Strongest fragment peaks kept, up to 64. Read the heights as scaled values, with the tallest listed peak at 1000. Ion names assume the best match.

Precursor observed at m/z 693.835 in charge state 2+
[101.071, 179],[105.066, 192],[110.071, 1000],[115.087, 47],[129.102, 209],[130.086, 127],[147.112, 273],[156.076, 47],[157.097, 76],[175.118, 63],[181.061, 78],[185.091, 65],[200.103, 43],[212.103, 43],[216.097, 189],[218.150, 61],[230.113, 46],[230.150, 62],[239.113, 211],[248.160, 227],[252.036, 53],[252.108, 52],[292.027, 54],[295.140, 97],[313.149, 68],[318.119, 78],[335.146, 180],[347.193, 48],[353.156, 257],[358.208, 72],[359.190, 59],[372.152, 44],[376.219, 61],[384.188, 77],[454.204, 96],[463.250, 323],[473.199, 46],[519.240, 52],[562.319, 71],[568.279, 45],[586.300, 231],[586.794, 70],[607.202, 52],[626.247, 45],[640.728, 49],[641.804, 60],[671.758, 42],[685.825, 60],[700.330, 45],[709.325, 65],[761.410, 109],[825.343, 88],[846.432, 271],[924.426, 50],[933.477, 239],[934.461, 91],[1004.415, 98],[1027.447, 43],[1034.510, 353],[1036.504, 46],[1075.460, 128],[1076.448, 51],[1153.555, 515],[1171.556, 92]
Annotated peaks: y1 147.11, y2 248.16, y3 376.22, y4 463.25, y5 562.32, y7 761.41, y10 1034.51, y11 1171.56, b2 216.10, b3 353.16, b4 454.20, b6 626.25, b8 825.34, b9 924.43, y1-H2O 129.10, y1-NH3 130.09, y2-H2O 230.15, y3-H2O 358.21, y3-NH3 359.19, y11-H2O 1153.56, y12-NH3^2 641.80, b3-H2O 335.15, int(AQ) 200.10, int(QT-H2O) 212.10, int(QT) 230.11, int(HT) 239.11, int(GN(deam)AQ) 372.15, immonium Q 101.07, immonium H 110.07
Top hit: SQHTGN(deam)AQVSQTK
P(correct): 98%
Not ruled out: -
PTMs: deamidation on N6
Theoretical neutral mass: 1385.6535 Da
Share of listed intensity explained: 64%
Bond coverage: 9 of 12
Measured neutral mass: 1385.655 Da
Stretches of unproven order: S1-Q2, G5-N6, A7-Q8

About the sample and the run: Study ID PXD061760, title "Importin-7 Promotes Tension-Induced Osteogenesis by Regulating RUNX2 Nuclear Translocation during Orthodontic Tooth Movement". This one is from Rattus norvegicus. Experimental condition: material: bone marrow mesenchymal stem cells (lysate); pull-down: IgG control; extract: immunoprecipitate. Proteins were cut into peptides with trypsin. Instrument = Q Exactive. Where isotope peaks gave a fragment's charge, it was converted to its singly charged m/z.